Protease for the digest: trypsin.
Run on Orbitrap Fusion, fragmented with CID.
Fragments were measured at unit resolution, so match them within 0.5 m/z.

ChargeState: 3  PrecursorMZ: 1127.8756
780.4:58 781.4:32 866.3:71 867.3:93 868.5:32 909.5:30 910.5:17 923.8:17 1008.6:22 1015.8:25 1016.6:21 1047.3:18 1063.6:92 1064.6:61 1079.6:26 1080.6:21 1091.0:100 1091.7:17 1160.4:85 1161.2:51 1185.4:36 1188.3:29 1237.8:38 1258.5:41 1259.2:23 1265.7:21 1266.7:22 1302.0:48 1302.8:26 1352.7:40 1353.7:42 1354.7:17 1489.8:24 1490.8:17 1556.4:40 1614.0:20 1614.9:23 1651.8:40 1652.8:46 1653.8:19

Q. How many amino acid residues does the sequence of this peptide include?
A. It contains 29 residues.

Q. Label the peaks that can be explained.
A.
780.4  y7
909.5  y8 +E
1008.6  y9 +V
1079.6  y10 +A
1265.7  y11 +W
1352.7  y12 +S
1489.8  y13 +H
866.3  y16^2+ +GAI
923.8  y17^2+ +D
1047.3  y19^2+ +C[+57.0215]S
1160.4  y21^2+ +PE
1258.5  y23^2+ +PV
867.3  b6
1063.6  b8 +PV
1651.8  b13
1015.8  b17^2+
1302.0  b22^2+
781.4  y7 isotope
868.5  b6 isotope
910.5  y8 isotope
1064.6  b8 isotope
1080.6  y10 isotope
1353.7  y12 isotope
1490.8  y13 isotope
1652.8  b13 isotope

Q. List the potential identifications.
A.
1) [+304.2071]-SAAGFEPVPEC[+57.0215]SDGAIHSWAVEGPQPEPR [99%]